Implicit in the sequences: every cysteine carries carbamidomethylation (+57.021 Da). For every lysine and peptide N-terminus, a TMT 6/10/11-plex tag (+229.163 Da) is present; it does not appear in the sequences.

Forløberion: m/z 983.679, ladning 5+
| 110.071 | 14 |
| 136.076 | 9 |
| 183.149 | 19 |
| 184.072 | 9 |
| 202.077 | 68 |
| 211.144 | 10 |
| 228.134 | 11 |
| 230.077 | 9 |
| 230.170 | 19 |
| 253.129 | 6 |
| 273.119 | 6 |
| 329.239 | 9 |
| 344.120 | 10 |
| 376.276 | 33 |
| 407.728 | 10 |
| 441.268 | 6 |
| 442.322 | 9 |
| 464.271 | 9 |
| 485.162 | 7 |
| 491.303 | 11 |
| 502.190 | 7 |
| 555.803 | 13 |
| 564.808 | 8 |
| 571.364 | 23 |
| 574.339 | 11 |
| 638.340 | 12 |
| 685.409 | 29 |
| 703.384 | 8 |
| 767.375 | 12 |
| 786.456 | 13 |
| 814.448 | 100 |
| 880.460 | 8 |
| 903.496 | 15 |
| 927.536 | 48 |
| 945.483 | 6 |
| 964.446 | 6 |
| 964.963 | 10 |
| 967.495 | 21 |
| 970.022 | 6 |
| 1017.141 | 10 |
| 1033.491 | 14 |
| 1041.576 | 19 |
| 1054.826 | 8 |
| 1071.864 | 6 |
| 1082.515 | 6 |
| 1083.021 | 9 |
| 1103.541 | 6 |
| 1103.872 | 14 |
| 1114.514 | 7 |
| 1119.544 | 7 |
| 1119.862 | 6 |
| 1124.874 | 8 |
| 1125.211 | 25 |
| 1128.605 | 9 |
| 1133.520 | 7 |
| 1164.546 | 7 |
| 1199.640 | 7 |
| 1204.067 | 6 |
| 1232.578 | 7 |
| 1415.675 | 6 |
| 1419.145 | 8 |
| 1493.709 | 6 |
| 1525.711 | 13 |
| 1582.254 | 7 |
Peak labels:
376.276: y1
491.303: y2
638.340: y3
767.375: y4
880.460: y5
967.495: y6
1415.675: y10
964.446: y15 2+
1114.514: y17 2+
1232.578: y19 2+
1017.141: y24 3+
1054.826: y25 3+
1124.874: y27 3+
329.239: b1
442.322: b2
571.364: b3
685.409: b4
814.448: b5
927.536: b6
1041.576: b7
1128.605: b8
1199.640: b9
574.339: y3-CH4SO
703.384: y4-CH4SO
903.496: y6-CH4SO
1082.515: y17-CH4SO 2+
1525.711: b12-NH3
786.456: a5
183.149: PI-CO internal
211.144: PI internal
228.134: IN internal
230.077: ND internal
273.119: NSA internal
344.120: NDN internal
110.071: H immonium
136.076: Y immonium
230.170: whole tag
1083.021: y17-CH4SO 2+ 13C
1125.211: y27 3+ 13C
Peptide: VLENEINSANDNPIINVEDQHVYHGGNFHGDYISLEM(+15.99)DK, probability 0.99
Chemical formula: C208[13C]8H327N55[15N]2O72S | Theoretical neutral mass: 4913.3608 Da | Intensity explained: 70% | Bonds covered: 22 of 38 | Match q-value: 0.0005 | Order not shown by the fragments: N10-N12, P13-I14, N16-Q20, H21-V22, Y23-H24, G25-H29, G30-I33

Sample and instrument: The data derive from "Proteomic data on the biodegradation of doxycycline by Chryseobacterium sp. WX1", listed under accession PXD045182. The specimen is from Chryseobacterium sp. P567. Recorded for this sample: strain: WX1; material: cells; time: 24 h; medium: doxycycline degradation medium. The protease here was trypsin. Fragmentation: HCD; instrument: Orbitrap Exploris 480.